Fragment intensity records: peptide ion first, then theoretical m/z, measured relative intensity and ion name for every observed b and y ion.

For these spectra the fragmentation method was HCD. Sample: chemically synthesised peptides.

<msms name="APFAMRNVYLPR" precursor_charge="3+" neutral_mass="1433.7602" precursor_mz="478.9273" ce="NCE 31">
<peak_mz>169.097 175.119 272.172 316.166 385.256 524.790 548.319 560.308 633.842 682.369 761.430</peak_mz>
<I>6.0 5.0 4.0 2.0 3.0 9.0 8.0 56.0 100.0 19.0 3.0</I>
<annotation>"b2" "y1" "y2" "b3" "y3" "y8 2+" "y4" "y9 2+" "y10 2+" "y11 2+" "y6"</annotation>
</msms>

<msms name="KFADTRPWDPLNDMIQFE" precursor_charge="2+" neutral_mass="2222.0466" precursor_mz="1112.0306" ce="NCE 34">
<peak_mz>148.060 276.171 295.129 347.208 423.187 462.235 536.271 559.275 563.282 607.801 664.343 667.312 719.383 721.365 778.878 830.893 844.398 900.941 964.970 1002.516 1038.504 1106.519 1117.542 1327.679 1441.722 1556.749</peak_mz>
<I>31.0 6.0 28.0 5.0 16.0 26.0 2.0 8.0 2.0 1.0 7.0 4.0 21.0 8.0 81.0 2.0 41.0 22.0 14.0 8.0 3.0 6.0 100.0 4.0 2.0 2.0</I>
<annotation>"y1" "b2" "y2" "b3" "y3" "b4" "y4" "b9 2+" "b5" "b10 2+" "b11 2+" "y5" "b6" "b12 2+" "b13 2+" "y13 2+" "b14 2+" "b15 2+" "b16 2+" "b8" "b17 2+" "y9" "b9" "b11" "b12" "b13"</annotation>
</msms>

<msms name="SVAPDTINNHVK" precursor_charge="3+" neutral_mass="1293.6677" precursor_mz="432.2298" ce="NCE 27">
<peak_mz>147.113 187.108 246.181 258.145 383.240 413.233 470.746 497.283 519.272 554.791 571.272 604.325 611.326 724.410 825.458 940.485 1037.537</peak_mz>
<I>13.0 49.0 6.0 7.0 2.0 6.0 9.0 5.0 100.0 80.0 2.0 1.0 23.0 12.0 18.0 27.0 3.0</I>
<annotation>"y1" "b2" "y2" "b3" "y3" "y7 2+" "y8 2+" "y4" "y9 2+" "y10 2+" "b6" "y11 2+" "y5" "y6" "y7" "y8" "y9"</annotation>
</msms>

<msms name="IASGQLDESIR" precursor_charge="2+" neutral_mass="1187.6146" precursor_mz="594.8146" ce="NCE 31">
<peak_mz>175.119 185.128 272.160 288.203 329.182 375.235 430.727 457.241 459.238 502.754 504.278 538.273 570.325 619.305 732.389 860.447 917.469 1004.501 1075.538</peak_mz>
<I>12.0 45.0 8.0 4.0 1.0 11.0 3.0 5.0 2.0 8.0 17.0 4.0 2.0 41.0 52.0 13.0 28.0 100.0 36.0</I>
<annotation>"y1" "b2" "b3" "y2" "b4" "y3" "y7 2+" "b5" "y8 2+" "y9 2+" "y4" "y10 2+" "b6" "y5" "y6" "y7" "y8" "y9" "y10"</annotation>
</msms>

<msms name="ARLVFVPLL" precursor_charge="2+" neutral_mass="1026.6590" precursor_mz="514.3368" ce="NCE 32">
<peak_mz>132.102 245.186 342.239 343.721 392.247 440.298 587.366 588.376 686.435 687.444 896.572</peak_mz>
<I>7.0 6.0 20.0 3.0 3.0 3.0 28.0 7.0 100.0 30.0 14.0</I>
<annotation>"y1" "y2" "y3" "b6 2+" "b7 2+" "b4" "b5" "y5" "b6" "y6" "b8"</annotation>
</msms>